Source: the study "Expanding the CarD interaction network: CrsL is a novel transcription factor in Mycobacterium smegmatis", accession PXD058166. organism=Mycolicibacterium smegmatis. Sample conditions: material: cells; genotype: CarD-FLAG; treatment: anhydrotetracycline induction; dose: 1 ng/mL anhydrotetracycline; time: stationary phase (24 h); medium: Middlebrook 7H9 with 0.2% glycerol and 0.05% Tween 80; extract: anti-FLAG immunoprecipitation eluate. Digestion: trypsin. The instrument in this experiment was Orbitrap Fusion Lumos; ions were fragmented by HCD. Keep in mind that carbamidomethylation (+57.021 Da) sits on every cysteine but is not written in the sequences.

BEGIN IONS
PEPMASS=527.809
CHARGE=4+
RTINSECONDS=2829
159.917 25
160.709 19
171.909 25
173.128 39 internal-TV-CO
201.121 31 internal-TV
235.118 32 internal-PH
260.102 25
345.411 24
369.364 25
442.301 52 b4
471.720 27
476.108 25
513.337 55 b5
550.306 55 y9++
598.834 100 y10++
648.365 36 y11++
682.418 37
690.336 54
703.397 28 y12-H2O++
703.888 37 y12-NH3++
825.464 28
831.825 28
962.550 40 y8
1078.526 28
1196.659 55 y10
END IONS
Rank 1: KLTVAATQVPHAEILEFIK (probable)
Modified residues: none | Elemental formula: C98H162N24O27 | Intensity explained: 60% | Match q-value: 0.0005 | Protein match: Lipoprotein (MSMEG_3058, A0QWT6)